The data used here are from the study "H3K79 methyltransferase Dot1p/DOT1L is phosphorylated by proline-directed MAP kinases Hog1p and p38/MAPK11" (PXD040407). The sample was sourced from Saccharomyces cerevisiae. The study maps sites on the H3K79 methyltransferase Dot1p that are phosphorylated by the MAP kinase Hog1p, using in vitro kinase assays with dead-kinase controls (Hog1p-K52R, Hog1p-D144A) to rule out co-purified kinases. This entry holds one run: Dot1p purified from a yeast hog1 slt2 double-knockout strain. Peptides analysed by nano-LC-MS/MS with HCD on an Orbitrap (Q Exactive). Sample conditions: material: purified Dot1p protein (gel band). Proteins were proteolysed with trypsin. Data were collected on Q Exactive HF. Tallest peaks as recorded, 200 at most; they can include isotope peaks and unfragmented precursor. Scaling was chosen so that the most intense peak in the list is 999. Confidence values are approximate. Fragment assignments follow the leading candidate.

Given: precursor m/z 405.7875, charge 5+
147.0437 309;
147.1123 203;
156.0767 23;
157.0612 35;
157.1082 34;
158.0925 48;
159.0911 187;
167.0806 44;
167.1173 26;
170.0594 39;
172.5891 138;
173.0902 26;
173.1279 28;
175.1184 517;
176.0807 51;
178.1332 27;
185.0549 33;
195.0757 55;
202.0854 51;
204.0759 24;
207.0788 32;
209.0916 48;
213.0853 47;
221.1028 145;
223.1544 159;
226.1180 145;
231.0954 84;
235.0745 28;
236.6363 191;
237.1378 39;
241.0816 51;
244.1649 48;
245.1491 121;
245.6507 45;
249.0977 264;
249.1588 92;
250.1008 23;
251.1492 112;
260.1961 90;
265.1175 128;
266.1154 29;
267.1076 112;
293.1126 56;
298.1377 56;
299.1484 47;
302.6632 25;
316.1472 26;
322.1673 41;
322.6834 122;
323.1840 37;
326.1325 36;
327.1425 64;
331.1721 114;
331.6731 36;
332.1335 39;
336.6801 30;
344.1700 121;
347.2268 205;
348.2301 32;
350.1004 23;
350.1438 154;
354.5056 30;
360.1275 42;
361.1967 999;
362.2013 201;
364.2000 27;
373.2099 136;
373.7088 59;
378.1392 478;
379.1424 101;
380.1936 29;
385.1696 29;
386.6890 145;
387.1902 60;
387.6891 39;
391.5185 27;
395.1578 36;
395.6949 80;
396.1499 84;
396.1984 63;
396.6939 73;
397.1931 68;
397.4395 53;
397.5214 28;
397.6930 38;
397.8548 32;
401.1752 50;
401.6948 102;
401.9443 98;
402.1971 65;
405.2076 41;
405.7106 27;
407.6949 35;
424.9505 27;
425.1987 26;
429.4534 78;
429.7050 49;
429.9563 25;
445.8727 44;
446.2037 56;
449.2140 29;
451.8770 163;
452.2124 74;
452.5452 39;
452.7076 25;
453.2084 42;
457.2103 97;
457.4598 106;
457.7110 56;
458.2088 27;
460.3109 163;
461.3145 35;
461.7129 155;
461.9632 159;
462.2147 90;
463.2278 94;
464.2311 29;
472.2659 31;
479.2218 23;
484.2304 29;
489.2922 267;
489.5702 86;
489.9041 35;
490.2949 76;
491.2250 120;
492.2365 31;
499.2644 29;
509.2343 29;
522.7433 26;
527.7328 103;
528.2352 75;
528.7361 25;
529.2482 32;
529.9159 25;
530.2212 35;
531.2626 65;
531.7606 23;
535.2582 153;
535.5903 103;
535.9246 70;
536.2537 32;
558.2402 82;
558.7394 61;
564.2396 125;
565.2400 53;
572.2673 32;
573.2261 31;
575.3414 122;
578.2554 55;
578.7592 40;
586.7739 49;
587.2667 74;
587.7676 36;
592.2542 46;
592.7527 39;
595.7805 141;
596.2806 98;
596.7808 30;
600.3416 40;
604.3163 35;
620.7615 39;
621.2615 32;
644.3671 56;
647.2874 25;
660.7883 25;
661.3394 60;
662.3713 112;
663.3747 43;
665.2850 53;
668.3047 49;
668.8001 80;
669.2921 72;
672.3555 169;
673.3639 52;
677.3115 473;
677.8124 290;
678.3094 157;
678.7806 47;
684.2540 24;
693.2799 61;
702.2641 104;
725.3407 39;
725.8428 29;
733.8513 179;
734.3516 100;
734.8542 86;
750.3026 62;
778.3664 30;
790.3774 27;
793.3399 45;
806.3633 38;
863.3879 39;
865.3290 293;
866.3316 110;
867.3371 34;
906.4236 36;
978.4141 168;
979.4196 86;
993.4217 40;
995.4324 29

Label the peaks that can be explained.
175.1184 = y1 +R; 361.1967 = y2 +W; 489.2922 = y3 +K; 245.1491 = y3^2; 604.3163 = y4 +D; 302.6632 = y4^2; 661.3394 = y5 +G; 331.1721 = y5^2; 790.3774 = y6 +E; 395.6949 = y6^2; 453.2084 = y7^2 +D; 531.2626 = y8^2 +R; 354.5056 = y8^3; 595.7805 = y9^2 +E; 397.5214 = y9^3; 677.3115 = y10^2 +Y; 451.8770 = y10^3; 733.8513 = y11^2 +L; 489.5702 = y11^3; 535.2582 = y12^3 +H; 293.1126 = b2 +YE; 157.1082 = y1-H2O; 158.0925 = y1-NH3; 344.1700 = y2-NH3; 172.5891 = y2-NH3^2; 472.2659 = y3-NH3; 236.6363 = y3-NH3^2; 322.1673 = y5-H2O^2; 386.6890 = y6-H2O^2; 522.7433 = y8-NH3^2; 586.7739 = y9-H2O^2; 587.2667 = y9-NH3^2; 668.3047 = y10-H2O^2; 668.8001 = y10-NH3^2; 725.3407 = y11-NH3^2; 265.1175 = a2; 223.1544 = internal HL-CO; 249.0977 = internal EH-H2O; 251.1492 = internal HL; 267.1076 = internal EH; 378.1392 = internal EEH-H2O; 380.1936 = internal EHL; 396.1499 = internal EEH; 401.1752 = internal ERD; 449.2140 = internal YER; 509.2343 = internal EEHL; 530.2212 = internal ERDE; 564.2396 = internal YERD; 159.0911 = imm W; 173.0902 = y2-NH3^2 iso1; 237.1378 = y3-NH3^2 iso1; 245.6507 = y3^2 iso1; 250.1008 = internal EH-H2O iso1; 331.6731 = y5^2 iso1; 362.2013 = y2 iso1; 379.1424 = internal EEH-H2O iso1; 387.1902 = y6-H2O^2 iso1; 387.6891 = y6-H2O^2 iso2; 396.1984 = y6^2 iso1; 397.8548 = y9^3 iso1; 452.2124 = y10^3 iso1; 452.5452 = y10^3 iso2; 489.9041 = y11^3 iso1; 490.2949 = y3 iso1; 531.7606 = y8^2 iso1; 535.5903 = y12^3 iso1; 535.9246 = y12^3 iso2; 565.2400 = internal YERD iso1; 587.7676 = y9-NH3^2 iso1; 596.2806 = y9^2 iso1; 596.7808 = y9^2 iso2; 677.8124 = y10^2 iso1; 678.3094 = y10^2 iso2; 725.8428 = y11-NH3^2 iso1; 734.3516 = y11^2 iso1; 734.8542 = y11^2 iso2

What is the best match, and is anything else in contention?
YEEHLYERDEGDKWR
How sure: 99%
Other contenders: none close

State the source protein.
Glutathione S-transferase class-mu 26 kDa isozyme (P08515, Schistosoma japonicum), residues 28 to 42.

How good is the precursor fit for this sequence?
m/z calculated: 405.7878. Resulting error: -0.6 ppm.

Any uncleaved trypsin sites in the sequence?
2, after R8 and K13.